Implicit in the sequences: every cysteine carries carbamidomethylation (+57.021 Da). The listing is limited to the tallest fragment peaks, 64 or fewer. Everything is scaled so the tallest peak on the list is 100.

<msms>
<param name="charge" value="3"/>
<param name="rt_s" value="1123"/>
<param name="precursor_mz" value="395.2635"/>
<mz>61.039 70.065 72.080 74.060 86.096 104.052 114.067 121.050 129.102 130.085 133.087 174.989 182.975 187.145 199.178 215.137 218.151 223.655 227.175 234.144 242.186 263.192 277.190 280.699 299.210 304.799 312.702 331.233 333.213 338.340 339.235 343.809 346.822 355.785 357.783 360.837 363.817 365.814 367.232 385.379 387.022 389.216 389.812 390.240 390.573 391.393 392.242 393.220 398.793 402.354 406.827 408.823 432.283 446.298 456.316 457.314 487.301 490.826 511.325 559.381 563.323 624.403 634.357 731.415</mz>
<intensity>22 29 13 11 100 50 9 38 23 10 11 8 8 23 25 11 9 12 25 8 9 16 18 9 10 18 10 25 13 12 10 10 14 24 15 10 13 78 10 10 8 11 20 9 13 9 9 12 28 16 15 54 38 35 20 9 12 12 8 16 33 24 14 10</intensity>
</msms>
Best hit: LKGLGGVILVSK - 99%
Formula: C55H102N14O14; Explained intensity: 22%; Backbone bonds with an ion: 7 of 11; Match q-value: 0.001; Protein match: Isoaspartyl peptidase/L-asparaginase (ASRGL1, A0A3Q2GZX4); Location: 259-270
Ions assigned: imm. L/I = 86.10; y4 = 446.30; y1-H2O = 129.10; y5 = 559.38; imm. V = 72.08; y3 = 333.21; y4(2+) = 223.66; y4-NH3(2+) = 215.14; y1(2+) = 74.06; y1-NH3 = 130.09; b3 = 299.21; b2 = 242.19; y2 = 234.14
Likely also present: TLKIPAMTIAK/3 at m/z 396.24, with y2 = 218.15; y3 = 331.23; y4 = 432.28; b4 = 456.32; y5 = 563.32; b6 = 624.40; y6 = 634.36; y7 = 731.42

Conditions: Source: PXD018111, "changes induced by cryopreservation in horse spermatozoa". Sample organism: Equus caballus. Conditions of this sample: material: spermatozoa; method: UHPLC-Q-TOF MS/MS, positive mode. Digestion protease: trypsin. The experiment used CID for fragmentation.